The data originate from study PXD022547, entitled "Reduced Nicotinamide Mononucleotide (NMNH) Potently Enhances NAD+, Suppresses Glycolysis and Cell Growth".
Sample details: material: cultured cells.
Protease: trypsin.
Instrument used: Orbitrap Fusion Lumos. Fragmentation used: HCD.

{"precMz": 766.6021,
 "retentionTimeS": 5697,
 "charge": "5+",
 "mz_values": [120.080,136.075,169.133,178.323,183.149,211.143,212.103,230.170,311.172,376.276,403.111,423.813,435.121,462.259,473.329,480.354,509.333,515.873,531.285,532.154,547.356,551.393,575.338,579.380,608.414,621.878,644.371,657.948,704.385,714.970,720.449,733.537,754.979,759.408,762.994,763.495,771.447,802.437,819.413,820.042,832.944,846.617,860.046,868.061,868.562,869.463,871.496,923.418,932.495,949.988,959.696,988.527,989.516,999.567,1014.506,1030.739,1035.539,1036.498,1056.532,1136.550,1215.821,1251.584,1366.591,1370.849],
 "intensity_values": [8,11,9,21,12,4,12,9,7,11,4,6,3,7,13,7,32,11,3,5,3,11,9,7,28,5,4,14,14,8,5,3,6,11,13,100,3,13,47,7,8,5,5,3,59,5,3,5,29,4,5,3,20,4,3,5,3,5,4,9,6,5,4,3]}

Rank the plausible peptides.
(tmt)-TMLEDLGM(ox)DDEGDDDPVPLPNVNAAILK(tmt)K(tmt)
Probability: 0.99
Competing matches: none

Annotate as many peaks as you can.
  376.28 y1
  733.54 y2
  846.62 y3
  423.81 y3^2+
  959.70 y4
  480.35 y4^2+
  1030.74 y5
  515.87 y5^2+
  551.39 y6^2+
  1215.82 y7
  608.41 y7^2+
  657.95 y8^2+
  714.97 y9^2+
  763.50 y10^2+
  509.33 y10^3+
  820.04 y11^2+
  868.56 y12^2+
  579.38 y12^3+
  462.26 b2
  575.34 b3
  704.39 b4
  819.41 b5
  932.50 b6
  989.52 b7
  1136.55 b8
  1251.58 b9
  754.98 y10-NH3^2+
  860.05 y12-NH3^2+
  762.99 parent-H2O^5+
  183.15 internal PL-CO
  211.14 internal PL
  212.10 internal PN
  311.17 internal PNV
  403.11 internal GDDD
  435.12 internal GM(ox)DD
  230.17 tag ion

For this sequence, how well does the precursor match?
The computed m/z is 766.6029; the error is therefore -1.1 ppm.

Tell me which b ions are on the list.
b2, b3, b4, b5, b6, b7, b8 and b9.

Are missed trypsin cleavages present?
Cleavage did not occur after K28; the total is 1.

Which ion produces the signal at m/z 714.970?
m/z 714.970 represents y9^2+, namely the last 9 residues (NVNAAILKK), charge 2+.